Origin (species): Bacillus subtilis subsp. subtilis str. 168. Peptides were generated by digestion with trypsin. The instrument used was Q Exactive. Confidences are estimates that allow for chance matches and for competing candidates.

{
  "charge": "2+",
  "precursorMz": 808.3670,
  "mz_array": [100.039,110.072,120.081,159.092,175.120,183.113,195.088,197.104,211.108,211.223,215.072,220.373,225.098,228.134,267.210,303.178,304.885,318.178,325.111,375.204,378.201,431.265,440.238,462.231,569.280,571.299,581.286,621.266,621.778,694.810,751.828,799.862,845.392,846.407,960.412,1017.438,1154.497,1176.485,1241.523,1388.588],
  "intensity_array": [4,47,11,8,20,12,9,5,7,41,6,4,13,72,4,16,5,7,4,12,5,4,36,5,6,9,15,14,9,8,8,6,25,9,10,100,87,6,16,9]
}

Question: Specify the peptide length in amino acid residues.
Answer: Length: 14 residues.

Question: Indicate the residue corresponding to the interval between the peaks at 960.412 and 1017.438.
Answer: The interval measures 57.026 and matches glycine (G), residue mass 57.021.

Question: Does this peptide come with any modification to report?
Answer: The answer is no.

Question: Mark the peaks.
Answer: 175.120 [y1], 303.178 [y3], 440.238 [y4], 569.280 [y5], 845.392 [y7], 960.412 [y8], 1017.438 [y9], 1154.497 [y10], 1241.523 [y11], 621.266 [y11^2+], 1388.588 [y12], 694.810 [y12^2+], 751.828 [y13^2+], 228.134 [b2], 375.204 [b3], 462.231 [b4], 1176.485 [b10], 211.108 [b2-17], 581.286 [b5-18], 799.862 [precursor-17^2+], 195.088 [internal HG], 197.104 [internal SH-28], 225.098 [internal SH], 110.072 [Imm-H], 120.081 [Imm-F]

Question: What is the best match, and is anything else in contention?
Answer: LNFSHGDFEEHGAR
ID confidence: almost certain, 99%

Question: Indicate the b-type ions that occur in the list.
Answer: b2, b3, b4 and b10.

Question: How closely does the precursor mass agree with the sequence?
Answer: The m/z should be 808.3660 in theory, so the error is +1.2 ppm.

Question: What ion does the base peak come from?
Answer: It is y9 at m/z 1017.438: the last 9 residues (GDFEEHGAR), charge 1+.

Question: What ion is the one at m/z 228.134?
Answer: The peak at m/z 228.134 comes from b2, that is, the first 2 residues (LN), charge 1+.